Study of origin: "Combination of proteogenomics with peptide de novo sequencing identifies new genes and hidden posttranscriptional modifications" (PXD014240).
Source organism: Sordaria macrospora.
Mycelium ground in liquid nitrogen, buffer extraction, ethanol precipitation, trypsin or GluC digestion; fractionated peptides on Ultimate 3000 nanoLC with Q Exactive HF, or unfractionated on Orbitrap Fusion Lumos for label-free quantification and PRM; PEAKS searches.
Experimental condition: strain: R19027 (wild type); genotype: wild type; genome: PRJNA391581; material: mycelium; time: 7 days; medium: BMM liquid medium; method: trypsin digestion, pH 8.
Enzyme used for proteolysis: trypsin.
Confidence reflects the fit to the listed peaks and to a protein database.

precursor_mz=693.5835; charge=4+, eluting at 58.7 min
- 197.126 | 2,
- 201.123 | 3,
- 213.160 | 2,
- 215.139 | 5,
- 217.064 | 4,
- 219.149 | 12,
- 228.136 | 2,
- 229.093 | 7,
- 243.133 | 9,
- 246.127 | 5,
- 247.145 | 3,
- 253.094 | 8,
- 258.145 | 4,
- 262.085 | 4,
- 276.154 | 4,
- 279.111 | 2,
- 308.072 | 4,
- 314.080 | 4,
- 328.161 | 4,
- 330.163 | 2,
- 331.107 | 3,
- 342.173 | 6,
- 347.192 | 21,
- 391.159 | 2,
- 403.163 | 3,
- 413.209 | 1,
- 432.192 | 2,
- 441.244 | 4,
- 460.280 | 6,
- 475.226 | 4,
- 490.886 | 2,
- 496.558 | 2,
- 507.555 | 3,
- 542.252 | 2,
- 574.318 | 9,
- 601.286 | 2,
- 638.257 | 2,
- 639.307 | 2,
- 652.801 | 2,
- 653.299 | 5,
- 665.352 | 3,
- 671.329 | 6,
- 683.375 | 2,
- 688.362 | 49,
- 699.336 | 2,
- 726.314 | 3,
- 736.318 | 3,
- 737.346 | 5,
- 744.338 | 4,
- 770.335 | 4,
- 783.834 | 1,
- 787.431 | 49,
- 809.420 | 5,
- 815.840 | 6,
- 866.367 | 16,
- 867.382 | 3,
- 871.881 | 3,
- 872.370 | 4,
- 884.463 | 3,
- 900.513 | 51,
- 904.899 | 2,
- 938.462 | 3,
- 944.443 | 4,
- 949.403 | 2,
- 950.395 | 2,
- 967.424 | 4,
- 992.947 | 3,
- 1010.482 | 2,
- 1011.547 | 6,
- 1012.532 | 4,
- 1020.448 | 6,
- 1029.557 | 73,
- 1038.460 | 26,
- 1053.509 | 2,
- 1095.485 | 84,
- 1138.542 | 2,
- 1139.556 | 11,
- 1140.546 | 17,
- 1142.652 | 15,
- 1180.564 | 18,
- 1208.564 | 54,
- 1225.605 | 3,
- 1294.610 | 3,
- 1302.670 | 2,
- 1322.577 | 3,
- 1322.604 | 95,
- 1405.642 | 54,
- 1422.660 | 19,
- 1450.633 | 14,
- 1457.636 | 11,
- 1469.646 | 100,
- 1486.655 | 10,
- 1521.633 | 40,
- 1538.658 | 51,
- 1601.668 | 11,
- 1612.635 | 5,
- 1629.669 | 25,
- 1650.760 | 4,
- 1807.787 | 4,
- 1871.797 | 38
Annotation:
276.15 y2
347.19 y3
460.28 y4
574.32 y5
688.36 y6
787.43 y7
900.51 y8
1029.56 y9
1142.65 y10
1302.67 y11
253.09 b2
638.26 b5
866.37 b7
967.42 b8
1038.46 b9
1095.49 b10
1208.56 b11
1322.60 b12
1469.65 b13
1629.67 b14
871.88 b15²⁺
1871.80 b16
992.95 b17²⁺
258.15 y2-H2O
330.16 y3-NH3
671.33 y6-NH3
1011.55 y9-H2O
1012.53 y9-NH3
949.40 b8-H2O
950.40 b8-NH3
1020.45 b9-H2O
652.80 b12-H2O²⁺
653.30 b12-NH3²⁺
1405.64 b13-CH4SO
726.31 b13-H2O²⁺
1612.64 b14-NH3
1180.56 a11
1294.61 a12
1601.67 a14
213.16 internal LV
215.14 internal LE-CO
228.14 internal LN
229.09 internal NN
243.13 internal LE
262.09 internal NM[Oxidation]
308.07 internal M[Oxidation]C[Carbamidomethyl]
328.16 internal VNN
403.16 internal C[Carbamidomethyl]LE
432.19 internal GLNM[Oxidation]
441.24 internal LVNN
Suggested sequence: HDNRDVETAGLNM[Oxidation]C[Carbamidomethyl]LELVNNIAEK
Confidence: 99%
Close rivals: -
Modifications: oxidation on M13 and carbamidomethylation on C14 | Elemental formula: C113H187N35O42S2 | Calculated monoisotopic mass: 2770.3014 Da | Error: +1.2 ppm | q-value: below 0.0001 | Observed mass: 2770.305 Da | Order not fixed by the main ion series: H1-D2, N3-D5, V6-E7, E23-K24